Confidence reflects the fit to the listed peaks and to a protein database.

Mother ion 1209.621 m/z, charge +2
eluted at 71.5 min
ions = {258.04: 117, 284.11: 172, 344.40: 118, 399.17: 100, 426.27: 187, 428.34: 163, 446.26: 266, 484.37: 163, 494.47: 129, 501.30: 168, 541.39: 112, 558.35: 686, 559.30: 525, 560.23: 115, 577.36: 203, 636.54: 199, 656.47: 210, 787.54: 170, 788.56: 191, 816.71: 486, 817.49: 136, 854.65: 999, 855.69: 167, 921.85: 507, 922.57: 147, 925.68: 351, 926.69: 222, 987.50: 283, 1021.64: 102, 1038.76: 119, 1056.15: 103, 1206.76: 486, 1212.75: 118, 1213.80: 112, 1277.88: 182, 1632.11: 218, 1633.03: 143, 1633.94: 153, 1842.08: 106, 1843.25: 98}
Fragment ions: 558.35 y5 | 854.65 y8 | 925.68 y9 | 1038.76 y10 | 1206.76 y12 | 1277.88 y13 | 1632.11 y17 | 816.71 y17++ | 1842.08 y19 | 921.85 y19++ | 987.50 y20++ | 446.26 b5 | 577.36 b6 | 787.54 b8 | 1212.75 b13 | 344.40 y3-H2O | 541.39 y5-NH3 | 1021.64 y10-NH3 | 428.34 b5-H2O | 656.47 b7-H2O | 855.69 y8 iso1 | 926.69 y9 iso1 | 1213.80 b13 iso1 | 1633.03 y17 iso1 | 1843.25 y19 iso1
Potential peptides:
- TSGEAMPLPADAAPALAPAQPVQSK [high]
Mods: none | Formula: C105H172N28O35S | Theoretical neutral mass: 2417.2261 Da | Explained intensity: 72% | Stretches of unproven order: T1-A5, P7-L8, P9-A12, P14-A15, P18-Q20, P21-K25

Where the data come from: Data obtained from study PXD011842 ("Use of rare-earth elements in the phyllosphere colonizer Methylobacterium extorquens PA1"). The material is from Methylorubrum extorquens PA1. Sample details: strain: PA1; material: bacterial cells. Digestion of the proteins employed trypsin. Setup: Orbitrap Fusion, HCD. Fragment masses are of low resolution, good to about 0.5 m/z.